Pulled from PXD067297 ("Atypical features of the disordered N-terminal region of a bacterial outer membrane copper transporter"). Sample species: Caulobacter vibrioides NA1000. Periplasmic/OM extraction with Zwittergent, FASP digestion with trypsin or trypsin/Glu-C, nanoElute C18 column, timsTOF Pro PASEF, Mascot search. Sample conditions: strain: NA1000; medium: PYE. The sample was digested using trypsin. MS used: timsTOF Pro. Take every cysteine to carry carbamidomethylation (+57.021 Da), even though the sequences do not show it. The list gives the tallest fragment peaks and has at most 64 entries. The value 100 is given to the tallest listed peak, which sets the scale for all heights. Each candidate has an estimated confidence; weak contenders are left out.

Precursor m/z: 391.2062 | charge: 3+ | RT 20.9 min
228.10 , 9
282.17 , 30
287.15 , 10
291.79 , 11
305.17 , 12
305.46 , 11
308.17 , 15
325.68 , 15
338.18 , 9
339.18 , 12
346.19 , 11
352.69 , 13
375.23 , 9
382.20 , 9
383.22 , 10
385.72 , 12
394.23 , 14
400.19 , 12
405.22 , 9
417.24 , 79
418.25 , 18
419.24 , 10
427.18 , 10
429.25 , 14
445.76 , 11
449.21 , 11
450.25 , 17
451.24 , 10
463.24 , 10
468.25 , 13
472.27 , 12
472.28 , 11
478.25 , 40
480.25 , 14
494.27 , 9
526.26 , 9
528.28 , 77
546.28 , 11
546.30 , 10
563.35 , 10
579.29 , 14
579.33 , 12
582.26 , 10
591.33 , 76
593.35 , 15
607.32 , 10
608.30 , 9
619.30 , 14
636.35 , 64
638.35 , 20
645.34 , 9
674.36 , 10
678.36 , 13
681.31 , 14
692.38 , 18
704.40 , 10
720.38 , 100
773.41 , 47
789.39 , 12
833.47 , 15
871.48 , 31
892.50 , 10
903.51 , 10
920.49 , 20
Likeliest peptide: VMAPHGLQYR
Confidence: fairly high
Formula: C52H82N16O13S
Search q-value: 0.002
Protein: TonB-dependent receptor (CCNA_02895, A0A0H3CBQ7)
Location: 778-787
Species: Caulobacter vibrioides
Order not shown by the fragments: V1-P4, L7-Q8, Y9-R10
Assignments: 636.35 (y5), 773.41 (y6), 579.33 (y4), 449.21 (y3-NH3), 338.18 (y2)